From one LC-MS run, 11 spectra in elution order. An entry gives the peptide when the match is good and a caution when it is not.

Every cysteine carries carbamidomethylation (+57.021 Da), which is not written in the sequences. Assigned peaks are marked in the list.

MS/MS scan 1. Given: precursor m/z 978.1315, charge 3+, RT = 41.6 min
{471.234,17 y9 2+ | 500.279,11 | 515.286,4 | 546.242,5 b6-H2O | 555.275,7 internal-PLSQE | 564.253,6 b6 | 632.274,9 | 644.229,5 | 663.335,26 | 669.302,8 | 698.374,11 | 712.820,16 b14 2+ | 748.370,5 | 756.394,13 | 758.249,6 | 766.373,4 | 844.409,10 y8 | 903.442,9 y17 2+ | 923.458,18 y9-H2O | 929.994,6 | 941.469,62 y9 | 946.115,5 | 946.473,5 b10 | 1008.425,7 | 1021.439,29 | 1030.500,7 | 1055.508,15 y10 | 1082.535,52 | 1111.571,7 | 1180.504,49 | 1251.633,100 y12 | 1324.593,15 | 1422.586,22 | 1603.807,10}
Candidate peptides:
  HGGSPQPLATT(+79.97)PLSQEPVNPPSEASPTR | tentative
  HGGS(+79.97)PQPLATTPLSQEPVNPPSEASPTR | doubtful
  HGGSPQPLATTPLS(+79.97)QEPVNPPSEASPTR | doubtful

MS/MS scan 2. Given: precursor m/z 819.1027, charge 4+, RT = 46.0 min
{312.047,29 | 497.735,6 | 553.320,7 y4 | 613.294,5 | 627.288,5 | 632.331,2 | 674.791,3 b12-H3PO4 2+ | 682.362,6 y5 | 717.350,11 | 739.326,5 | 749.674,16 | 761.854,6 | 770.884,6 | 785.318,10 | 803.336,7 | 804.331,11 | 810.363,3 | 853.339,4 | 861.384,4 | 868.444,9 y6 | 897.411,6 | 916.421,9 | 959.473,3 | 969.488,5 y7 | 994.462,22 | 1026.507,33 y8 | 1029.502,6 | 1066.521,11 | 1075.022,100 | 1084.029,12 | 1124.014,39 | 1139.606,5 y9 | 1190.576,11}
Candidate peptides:
  AVQQHQHGYDS(+79.97)DEEVDSELGTWEHQLR | tentative
  AVQQHQHGYDSDEEVDS(+79.97)ELGTWEHQLR | doubtful
  AVQQHQHGY(+79.97)DSDEEVDSELGTWEHQLR | doubtful

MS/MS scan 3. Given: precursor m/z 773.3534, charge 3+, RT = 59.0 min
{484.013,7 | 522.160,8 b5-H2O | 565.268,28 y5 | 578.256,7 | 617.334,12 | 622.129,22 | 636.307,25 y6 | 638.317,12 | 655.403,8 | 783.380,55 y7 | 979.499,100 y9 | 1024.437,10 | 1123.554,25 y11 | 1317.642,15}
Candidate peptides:
  SSS(+79.97)PTLTPSQEGSPVFAGFEGR | doubtful
  SSSPTLT(+79.97)PSQEGSPVFAGFEGR | doubtful
  SS(+79.97)SPTLTPSQEGSPVFAGFEGR | doubtful
  S(+79.97)SSPTLTPSQEGSPVFAGFEGR | doubtful

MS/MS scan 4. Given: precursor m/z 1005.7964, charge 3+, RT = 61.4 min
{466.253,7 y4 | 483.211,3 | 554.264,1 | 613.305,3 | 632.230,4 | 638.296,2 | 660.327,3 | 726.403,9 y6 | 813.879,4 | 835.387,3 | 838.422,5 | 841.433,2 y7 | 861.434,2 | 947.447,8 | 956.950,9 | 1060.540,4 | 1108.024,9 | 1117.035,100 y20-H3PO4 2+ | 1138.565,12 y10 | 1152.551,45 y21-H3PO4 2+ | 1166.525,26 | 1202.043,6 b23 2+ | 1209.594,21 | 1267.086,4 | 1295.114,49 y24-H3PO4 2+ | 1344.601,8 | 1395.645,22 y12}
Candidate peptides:
  GSALGDLAPSRPPSFS(+79.97)PCPAEDLFPGHR | leaning
  GSALGDLAPS(+79.97)RPPSFSPCPAEDLFPGHR | doubtful
  GSALGDLAPSRPPS(+79.97)FSPCPAEDLFPGHR | doubtful

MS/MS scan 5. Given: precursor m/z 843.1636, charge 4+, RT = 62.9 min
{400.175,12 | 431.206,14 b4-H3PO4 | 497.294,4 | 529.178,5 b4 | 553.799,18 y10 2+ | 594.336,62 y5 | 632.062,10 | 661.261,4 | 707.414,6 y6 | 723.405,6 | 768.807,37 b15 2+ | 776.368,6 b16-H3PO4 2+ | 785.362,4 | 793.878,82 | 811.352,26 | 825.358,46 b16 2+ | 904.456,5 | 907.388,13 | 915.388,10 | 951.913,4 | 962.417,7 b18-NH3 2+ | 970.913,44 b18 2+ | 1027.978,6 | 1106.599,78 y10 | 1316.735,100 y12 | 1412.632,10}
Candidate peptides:
  (-17.03)-QHS(+79.97)LPSSEHLGADGGLYQIPLPSSQIPPQPR | tentative
  (-17.03)-QHSLPSS(+79.97)EHLGADGGLYQIPLPSSQIPPQPR | doubtful
  (-17.03)-QHSLPS(+79.97)SEHLGADGGLYQIPLPSSQIPPQPR | doubtful
  (-17.03)-QHSLPSSEHLGADGGLY(+79.97)QIPLPSSQIPPQPR | doubtful

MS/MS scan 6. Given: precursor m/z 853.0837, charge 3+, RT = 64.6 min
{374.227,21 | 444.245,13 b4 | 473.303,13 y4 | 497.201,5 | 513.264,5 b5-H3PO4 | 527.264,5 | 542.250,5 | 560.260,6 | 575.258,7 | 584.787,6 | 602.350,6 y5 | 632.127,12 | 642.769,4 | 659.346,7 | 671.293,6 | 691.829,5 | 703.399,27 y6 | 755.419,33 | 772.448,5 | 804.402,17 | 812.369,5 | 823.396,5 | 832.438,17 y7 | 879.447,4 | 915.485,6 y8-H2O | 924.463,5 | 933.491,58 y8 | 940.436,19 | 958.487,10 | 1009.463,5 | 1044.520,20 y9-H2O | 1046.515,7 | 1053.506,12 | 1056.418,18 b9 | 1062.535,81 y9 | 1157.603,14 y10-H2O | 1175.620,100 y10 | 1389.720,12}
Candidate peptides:
  LTQTS(+79.97)STEQLNVLETETEVLNK | doubtful
  LTQTSS(+79.97)TEQLNVLETETEVLNK | doubtful
  LTQTSST(+79.97)EQLNVLETETEVLNK | doubtful

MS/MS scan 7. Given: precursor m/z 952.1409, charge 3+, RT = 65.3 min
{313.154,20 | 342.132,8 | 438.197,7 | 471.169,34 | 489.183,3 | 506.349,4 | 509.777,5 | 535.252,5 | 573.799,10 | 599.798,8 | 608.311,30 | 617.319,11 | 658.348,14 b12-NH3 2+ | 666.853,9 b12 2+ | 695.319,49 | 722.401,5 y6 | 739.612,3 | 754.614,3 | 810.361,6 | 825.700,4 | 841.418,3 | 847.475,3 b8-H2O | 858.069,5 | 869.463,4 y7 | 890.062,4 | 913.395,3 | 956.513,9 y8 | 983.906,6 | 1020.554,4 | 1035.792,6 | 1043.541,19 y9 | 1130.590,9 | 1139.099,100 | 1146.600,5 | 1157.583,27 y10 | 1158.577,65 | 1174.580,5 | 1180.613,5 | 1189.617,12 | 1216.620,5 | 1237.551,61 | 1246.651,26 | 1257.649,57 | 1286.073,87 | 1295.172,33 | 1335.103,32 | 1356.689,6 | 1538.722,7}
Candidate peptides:
  SVPNTPLRPNQQS(+79.97)VVNSSFSELFVK | tentative
  SVPNT(+79.97)PLRPNQQSVVNSSFSELFVK | doubtful
  S(+79.97)VPNTPLRPNQQSVVNSSFSELFVK | doubtful

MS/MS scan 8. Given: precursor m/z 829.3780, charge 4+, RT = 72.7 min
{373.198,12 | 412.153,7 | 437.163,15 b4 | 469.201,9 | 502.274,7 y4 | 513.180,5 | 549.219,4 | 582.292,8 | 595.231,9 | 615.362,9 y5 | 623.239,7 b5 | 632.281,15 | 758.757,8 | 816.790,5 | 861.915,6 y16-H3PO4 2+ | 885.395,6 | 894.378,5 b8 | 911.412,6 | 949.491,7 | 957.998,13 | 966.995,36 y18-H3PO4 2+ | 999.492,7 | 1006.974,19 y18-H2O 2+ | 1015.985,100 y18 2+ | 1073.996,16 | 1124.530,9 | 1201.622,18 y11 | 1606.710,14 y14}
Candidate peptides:
  SSFDWLTGSSTDPLVDHTS(+79.97)PSSDSLLFAHK | leaning
  SSFDWLTGSSTDPLVDHT(+79.97)SPSSDSLLFAHK | doubtful

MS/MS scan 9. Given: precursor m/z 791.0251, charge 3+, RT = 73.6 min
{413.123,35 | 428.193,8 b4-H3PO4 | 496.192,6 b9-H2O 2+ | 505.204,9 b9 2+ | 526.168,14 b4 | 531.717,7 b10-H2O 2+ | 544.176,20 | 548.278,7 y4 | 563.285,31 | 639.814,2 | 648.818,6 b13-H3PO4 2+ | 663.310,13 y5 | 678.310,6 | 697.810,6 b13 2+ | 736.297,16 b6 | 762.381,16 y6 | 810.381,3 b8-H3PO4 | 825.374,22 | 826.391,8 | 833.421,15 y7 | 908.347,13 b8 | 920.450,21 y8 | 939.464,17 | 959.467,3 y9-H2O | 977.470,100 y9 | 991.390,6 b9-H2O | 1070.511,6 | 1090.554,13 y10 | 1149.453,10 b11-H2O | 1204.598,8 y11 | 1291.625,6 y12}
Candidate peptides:
  RS(+79.97)SDPLGDTASNLGSAVDELMR | tentative
  RSS(+79.97)DPLGDTASNLGSAVDELMR | doubtful

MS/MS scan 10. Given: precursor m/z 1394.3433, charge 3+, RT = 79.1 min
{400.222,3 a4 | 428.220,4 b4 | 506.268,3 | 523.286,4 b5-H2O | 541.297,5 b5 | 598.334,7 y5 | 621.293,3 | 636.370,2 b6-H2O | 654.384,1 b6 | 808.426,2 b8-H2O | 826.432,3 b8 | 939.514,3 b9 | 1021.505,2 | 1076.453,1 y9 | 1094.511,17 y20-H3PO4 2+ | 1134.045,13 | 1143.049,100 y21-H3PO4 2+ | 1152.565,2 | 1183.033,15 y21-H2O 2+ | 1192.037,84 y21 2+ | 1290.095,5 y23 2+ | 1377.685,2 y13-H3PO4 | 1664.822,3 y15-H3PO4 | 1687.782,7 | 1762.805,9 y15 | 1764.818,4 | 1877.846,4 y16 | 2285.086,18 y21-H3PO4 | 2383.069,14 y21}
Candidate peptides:
  EALNIIGDISTSTVSTPVPPPVDDTWLQSASSHS(+79.97)PTPQR | tentative
  EALNIIGDISTSTVSTPVPPPVDDTWLQSASS(+79.97)HSPTPQR | doubtful
  EALNIIGDISTSTVSTPVPPPVDDTWLQSAS(+79.97)SHSPTPQR | doubtful

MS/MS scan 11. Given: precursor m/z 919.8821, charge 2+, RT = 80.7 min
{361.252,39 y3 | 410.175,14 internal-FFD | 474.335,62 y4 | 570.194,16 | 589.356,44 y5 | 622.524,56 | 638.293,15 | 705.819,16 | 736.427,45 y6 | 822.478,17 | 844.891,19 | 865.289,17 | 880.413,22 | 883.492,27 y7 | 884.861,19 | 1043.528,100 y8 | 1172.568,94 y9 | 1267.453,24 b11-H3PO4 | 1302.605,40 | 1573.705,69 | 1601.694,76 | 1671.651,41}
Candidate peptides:
  APSS(+79.97)DEECFFDLLTK | tentative
  APS(+79.97)SDEECFFDLLTK | tentative

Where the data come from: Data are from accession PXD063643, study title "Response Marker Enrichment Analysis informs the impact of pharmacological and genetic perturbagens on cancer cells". Species: Homo sapiens. Sample details: strain: MV4-11; material: acute myeloid leukaemia cell line cells; health: acute myeloid leukaemia; treatment: cytarabine; dose: 2 µM; time: 2 h; extract: phosphopeptide enrichment (TiO2). The digesting enzyme was trypsin. Mass spectrometer used: Q Exactive.